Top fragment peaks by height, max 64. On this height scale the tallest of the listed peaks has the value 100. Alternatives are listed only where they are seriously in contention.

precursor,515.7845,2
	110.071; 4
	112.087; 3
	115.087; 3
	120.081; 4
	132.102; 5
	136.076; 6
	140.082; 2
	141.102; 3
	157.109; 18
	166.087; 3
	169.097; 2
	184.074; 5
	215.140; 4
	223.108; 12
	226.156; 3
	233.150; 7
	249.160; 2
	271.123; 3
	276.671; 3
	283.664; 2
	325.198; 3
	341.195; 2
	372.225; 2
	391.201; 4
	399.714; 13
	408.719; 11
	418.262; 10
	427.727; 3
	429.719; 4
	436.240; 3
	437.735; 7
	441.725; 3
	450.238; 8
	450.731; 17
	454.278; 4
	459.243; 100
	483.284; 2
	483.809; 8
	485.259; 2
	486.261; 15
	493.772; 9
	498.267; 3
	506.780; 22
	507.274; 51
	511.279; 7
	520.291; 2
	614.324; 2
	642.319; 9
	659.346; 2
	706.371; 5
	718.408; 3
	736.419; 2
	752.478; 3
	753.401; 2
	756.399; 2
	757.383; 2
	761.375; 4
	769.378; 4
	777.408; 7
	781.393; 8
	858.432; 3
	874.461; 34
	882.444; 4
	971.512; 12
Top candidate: RPAWMRTL
Match probability: 99%
Modified residues: none; Formula: C46H75N15O10S; Error: +0.2 ppm; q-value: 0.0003; Protein's organism: Homo sapiens; Residues the ladder does not order: none
Ions assigned: immonium R-17 at 112.09; y1 at 132.10; y2-18 at 215.14; y2 at 233.15; b3 at 325.20; y3-17 at 372.23; b6-17^2 at 391.20; b6^2 at 399.71; y7^2 at 437.74; b7-17^2 at 441.73; b7^2 at 450.24; a4 at 483.28; precursor-18^2 at 506.78; precursor-17^2 at 507.27; b4 at 511.28; y4 at 520.29; a5 at 614.32; b5 at 642.32; y5 at 706.37; y6 at 777.41; b6-17 at 781.39; y7 at 874.46; b7-17 at 882.44

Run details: Biological source: Homo sapiens. Recorded for this sample: clinical group: metastatic ovarian cancer; extract: HLA class I immunopeptidome. No protease digestion was performed before the peptides were measured. Peptides were fragmented with HCD and the spectra were recorded on Orbitrap Eclipse.